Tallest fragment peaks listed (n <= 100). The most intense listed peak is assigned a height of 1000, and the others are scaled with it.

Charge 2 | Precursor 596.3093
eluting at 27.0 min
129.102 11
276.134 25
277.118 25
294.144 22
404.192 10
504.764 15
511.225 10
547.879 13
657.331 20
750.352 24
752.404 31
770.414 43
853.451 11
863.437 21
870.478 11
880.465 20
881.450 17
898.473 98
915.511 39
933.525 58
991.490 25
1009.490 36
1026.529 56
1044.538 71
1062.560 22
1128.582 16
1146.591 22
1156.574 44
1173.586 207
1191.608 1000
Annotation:
y2 294.14
y7 933.53
y8 1062.56
b5 657.33
b6 770.41
b7 898.47
b8 1026.53
y2-H2O 276.13
y2-NH3 277.12
y3-H2O 404.19
b4-H2O 511.23
b6-H2O 752.40
b7-H2O 880.47
b7-NH3 881.45
b8-H2O^2+ 504.76
a7 870.48
parent 1191.61
ID: EENRKLQQF
Certainty: very high
PTMs: none; Chemical formula: C51H82N16O17; Monoisotopic mass: 1190.6044 Da; Precursor mass error: -0.3 ppm; Share of listed intensity explained: 73%; Protein's organism: Homo sapiens; Stretches of unproven order: N3-K5

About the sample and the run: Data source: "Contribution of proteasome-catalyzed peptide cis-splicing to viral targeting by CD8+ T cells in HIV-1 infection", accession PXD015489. Taxon: Homo sapiens. Conditions of this sample: strain: C8166; material: T cell line cells; treatment: uninfected; extract: HLA class I-bound peptides (W6/32 immunoprecipitation). Note that the peptides were measured with no protease digestion. Analysis was carried out on Orbitrap Fusion Lumos.